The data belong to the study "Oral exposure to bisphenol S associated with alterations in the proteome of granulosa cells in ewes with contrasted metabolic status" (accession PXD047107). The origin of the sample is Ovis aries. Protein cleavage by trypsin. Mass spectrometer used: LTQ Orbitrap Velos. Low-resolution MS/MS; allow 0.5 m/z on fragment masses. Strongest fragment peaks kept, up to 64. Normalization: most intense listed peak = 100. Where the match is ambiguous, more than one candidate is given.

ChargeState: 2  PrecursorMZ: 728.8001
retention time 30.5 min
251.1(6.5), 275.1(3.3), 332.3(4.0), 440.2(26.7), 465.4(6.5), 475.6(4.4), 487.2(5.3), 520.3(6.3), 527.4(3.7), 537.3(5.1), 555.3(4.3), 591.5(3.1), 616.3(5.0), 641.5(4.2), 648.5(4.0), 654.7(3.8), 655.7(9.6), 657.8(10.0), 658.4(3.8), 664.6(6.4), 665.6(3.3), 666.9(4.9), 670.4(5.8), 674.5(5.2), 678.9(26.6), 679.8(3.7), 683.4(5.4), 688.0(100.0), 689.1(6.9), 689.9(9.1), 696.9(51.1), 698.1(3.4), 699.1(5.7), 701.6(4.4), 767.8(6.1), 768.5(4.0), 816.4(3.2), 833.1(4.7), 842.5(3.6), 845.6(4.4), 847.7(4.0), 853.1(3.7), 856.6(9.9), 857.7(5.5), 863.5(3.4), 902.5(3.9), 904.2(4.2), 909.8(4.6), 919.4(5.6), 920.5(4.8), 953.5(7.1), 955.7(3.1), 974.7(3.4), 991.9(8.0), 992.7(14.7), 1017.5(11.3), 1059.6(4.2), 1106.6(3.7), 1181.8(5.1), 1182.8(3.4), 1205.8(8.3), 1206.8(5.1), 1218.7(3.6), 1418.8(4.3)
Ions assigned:
mz,ion
440.2,y4
555.3,y5 +D
816.4,y8 +FGG
655.7,y12^2
902.5,b8
1017.5,b9 +D
537.3,y5-H2O
332.3,a3
Possible sequences:
1. M(ox)VLENFGGDGHAR plus a calcium ion in place of two protons (+37.947 Da), site not determined (outside chance)